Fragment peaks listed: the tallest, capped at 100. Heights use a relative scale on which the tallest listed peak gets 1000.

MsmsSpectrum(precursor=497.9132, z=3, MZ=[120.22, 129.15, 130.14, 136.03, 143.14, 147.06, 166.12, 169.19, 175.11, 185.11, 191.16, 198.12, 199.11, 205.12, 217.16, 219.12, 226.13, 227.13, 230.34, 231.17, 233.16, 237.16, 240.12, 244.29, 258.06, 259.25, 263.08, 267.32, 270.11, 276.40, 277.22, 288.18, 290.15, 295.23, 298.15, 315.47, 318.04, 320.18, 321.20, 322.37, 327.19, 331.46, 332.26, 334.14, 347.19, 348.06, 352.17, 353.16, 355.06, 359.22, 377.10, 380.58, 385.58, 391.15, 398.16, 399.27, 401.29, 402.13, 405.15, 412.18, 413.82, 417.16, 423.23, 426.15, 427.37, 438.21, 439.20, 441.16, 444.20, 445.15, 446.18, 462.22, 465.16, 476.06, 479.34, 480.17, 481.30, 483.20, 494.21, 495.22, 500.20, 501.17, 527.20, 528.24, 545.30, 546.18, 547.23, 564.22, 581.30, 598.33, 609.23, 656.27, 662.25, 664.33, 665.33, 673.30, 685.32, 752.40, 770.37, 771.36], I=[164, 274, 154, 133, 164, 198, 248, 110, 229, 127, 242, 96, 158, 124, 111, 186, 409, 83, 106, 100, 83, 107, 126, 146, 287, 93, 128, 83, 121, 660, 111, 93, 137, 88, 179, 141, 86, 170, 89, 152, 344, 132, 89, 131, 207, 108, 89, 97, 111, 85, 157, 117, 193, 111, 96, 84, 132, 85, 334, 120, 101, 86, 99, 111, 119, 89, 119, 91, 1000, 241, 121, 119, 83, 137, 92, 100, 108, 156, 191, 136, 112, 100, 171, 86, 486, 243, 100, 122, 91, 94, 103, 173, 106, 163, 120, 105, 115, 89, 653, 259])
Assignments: 147.06 = y1 +K, 347.19 = y3 +AE, 444.20 = y4 +P, 545.30 = y5 +T, 770.37 = y7 +PQ, 219.12 = b2 +FA, 290.15 = b3 +A, 405.15 = b4 +D, 609.23 = b6 +M(+15.99)G, 445.15 = y4 isotope, 771.36 = y7 isotope
Leading candidate: FAADM(+15.99)GIPQTPAEK
Estimated confidence: 0.99
PTMs: oxidation on M5
Chemical formula: C65H102N16O22S
Calculated monoisotopic mass: 1490.7075 Da
Backbone bonds with an ion: 9 of 13
From protein: Isoaspartyl peptidase/L-asparaginase (Asrgl1, Q8VI04)
Residues: 148-161
Observed mass: 1490.718 Da
Order not shown by the fragments: F1-A2, M5-G6, P8-Q9, A12-E13

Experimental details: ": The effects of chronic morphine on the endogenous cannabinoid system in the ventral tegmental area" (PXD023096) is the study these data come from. The sample derives from Rattus norvegicus. Sample details: strain: Sprague Dawley; material: ventral tegmental area tissue; extract: RIPA lysate, SDS-PAGE in-gel trypsin digest. Instrument used: Orbitrap Fusion Lumos. Fragment tolerance: 0.5 m/z.